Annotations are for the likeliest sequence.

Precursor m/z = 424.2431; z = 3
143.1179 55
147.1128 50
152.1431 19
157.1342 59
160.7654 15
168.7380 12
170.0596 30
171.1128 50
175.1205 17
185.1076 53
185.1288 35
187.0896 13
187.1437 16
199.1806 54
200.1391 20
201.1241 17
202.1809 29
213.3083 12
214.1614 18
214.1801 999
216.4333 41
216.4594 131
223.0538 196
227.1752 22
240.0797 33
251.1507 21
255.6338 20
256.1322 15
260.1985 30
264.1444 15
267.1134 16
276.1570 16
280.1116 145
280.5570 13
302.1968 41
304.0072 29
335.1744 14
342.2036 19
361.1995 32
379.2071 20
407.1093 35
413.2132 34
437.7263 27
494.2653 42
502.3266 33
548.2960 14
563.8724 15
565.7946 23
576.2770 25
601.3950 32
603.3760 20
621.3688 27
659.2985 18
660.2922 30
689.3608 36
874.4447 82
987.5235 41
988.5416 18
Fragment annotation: 143.12 is a2, 147.11 is y1, 171.11 is b2, 276.16 is y2, 413.21 is y3, 437.73 is y7^2, 494.27 is y8^2, 576.28 is y4, 689.36 is y5, 874.44 is y7, 987.52 is y8
Putative peptide: VAILGQLYHEK
How sure: 0.99
Elemental formula: C59H95N15O16 | Calculated monoisotopic mass: 1269.7081 Da | Precursor error: -0.5 ppm | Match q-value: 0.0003 | Protein match: Coiled-coil domain containing 97 (CCDC97, A0AAA9TZZ2) | Taxon: Bos taurus | Order not fixed by the main ion series: V1-A2, G5-Q6

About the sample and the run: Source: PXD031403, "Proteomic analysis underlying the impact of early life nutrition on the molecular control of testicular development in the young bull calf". Species sampled: Bos taurus. The protease here was trypsin. Instrument: Q Exactive, HCD.